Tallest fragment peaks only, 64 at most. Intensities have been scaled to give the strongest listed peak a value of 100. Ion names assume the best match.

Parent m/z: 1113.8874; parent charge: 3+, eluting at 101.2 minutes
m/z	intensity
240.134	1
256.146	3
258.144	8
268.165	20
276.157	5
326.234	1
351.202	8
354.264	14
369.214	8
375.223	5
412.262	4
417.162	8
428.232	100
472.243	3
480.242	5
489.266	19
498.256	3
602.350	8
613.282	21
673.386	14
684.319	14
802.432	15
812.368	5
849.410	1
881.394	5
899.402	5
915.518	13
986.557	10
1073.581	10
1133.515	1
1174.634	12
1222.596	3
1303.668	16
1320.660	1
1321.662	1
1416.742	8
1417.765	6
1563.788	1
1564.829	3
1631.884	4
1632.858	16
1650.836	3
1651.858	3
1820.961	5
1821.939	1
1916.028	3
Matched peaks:
  258.144 y2-H2O
  268.165 b3
  276.157 y2
  351.202 b4-H2O
  369.214 b4
  375.223 y3
  417.162 int(ATED)
  472.243 y4-NH3
  480.242 b5-H2O
  489.266 y4
  498.256 b5
  602.350 y5
  613.282 b6
  673.386 y6
  684.319 b7
  802.432 y7
  812.368 b8
  881.394 b9-H2O
  899.402 b9
  915.518 y8
  986.557 y9
  1073.581 y10
  1133.515 b11
  1174.634 y11
  1303.668 y12
  1416.742 y13
  1632.858 y15-H2O
  1650.836 y15
  1820.961 y17
First choice: (+26.02)-AVATEDAQSYAEKEGLSFIETSALEALNVEK
Confidence: high
Next best: none in contention
Precursor error: -0.1 ppm
Share of listed intensity explained: 64%
Backbone bonds with an ion: 22 of 30
Neutral mass: 3338.640 Da

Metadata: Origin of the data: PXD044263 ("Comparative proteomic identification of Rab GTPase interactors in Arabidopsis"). The sample was sourced from Arabidopsis thaliana. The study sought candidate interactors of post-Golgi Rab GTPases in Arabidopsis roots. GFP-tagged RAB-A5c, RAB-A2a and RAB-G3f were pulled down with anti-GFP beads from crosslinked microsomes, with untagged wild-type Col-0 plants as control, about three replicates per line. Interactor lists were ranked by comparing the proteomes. Sample conditions: strain: Col-0; material: roots; treatment: naphthyl acetic acid; dose: 5 µM; time: 3 days after treatment (17 days growth); medium: 0.3x Murashige and Skoog, 1% sucrose, liquid; extract: anti-GFP co-immunoprecipitation of crosslinked microsomes. Protease for the digest: trypsin. MS used: Q Exactive.